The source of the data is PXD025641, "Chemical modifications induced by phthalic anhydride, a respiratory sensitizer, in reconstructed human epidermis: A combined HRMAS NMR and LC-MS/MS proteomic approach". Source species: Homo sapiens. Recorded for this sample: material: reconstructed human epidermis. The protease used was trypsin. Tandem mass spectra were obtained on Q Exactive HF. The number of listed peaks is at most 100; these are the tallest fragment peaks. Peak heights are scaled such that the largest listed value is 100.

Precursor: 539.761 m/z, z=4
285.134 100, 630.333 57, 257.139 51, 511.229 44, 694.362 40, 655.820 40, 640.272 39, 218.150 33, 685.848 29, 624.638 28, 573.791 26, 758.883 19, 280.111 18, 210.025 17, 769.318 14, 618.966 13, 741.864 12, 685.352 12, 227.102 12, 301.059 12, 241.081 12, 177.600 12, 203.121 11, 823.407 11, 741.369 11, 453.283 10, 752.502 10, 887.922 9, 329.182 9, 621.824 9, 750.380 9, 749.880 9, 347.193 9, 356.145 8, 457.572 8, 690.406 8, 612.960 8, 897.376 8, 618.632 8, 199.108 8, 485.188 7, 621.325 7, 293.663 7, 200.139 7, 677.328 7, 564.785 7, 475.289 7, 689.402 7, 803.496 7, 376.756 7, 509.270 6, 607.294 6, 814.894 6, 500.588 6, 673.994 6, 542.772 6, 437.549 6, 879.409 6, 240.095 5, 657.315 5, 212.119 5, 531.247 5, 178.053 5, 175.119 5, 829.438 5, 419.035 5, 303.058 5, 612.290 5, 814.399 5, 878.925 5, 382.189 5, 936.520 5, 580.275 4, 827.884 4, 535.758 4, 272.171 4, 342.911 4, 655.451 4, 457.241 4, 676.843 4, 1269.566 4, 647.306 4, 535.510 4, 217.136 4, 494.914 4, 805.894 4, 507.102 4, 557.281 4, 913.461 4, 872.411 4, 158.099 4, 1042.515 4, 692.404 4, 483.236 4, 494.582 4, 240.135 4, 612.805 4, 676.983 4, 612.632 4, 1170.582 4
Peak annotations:
- int. PE-CO, 199.108
- y2-H2O, 200.139
- y2, 218.150
- int. PE, 227.102
- a2, 257.139
- b2, 285.134
- y5-NH3^2, 293.663
- y3-H2O, 329.182
- y3, 347.193
- int. PEE, 356.145
- b3, 382.189
- int. QKEA, 457.241
- y4, 475.289
- a4, 483.236
- int. PEEE, 485.188
- y8^2, 509.270
- b4, 511.229
- prec-NH3^4, 535.510
- prec-NH3^4 isotope, 535.758
- y9-H2O^2, 564.785
- y9^2, 573.791
- y10-H2O^2, 621.325
- y10-NH3^2, 621.824
- y15^3, 624.638
- y10^2, 630.333
- b5, 640.272
- y11-H2O^2, 685.352
- y11-NH3^2, 685.848
- y11^2, 694.362
- y12-H2O^2, 749.880
- y12-H2O^2 isotope, 750.380
- y12^2, 758.883
- b6, 769.318
- y13-H2O^2, 814.399
- y13-NH3^2, 814.894
- y13^2, 823.407
- y14-H2O^2, 878.925
- y14-NH3^2, 879.409
- y14^2, 887.922
- b7, 897.376
Call: HFPEEEQLEREEQKEAK [99%]
Mods: none; Backbone bonds with an ion: 11 of 16; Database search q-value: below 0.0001; Protein: Trichohyalin (TCHH, Q07283); Species: Homo sapiens; Precursor neutral mass: 2155.015 Da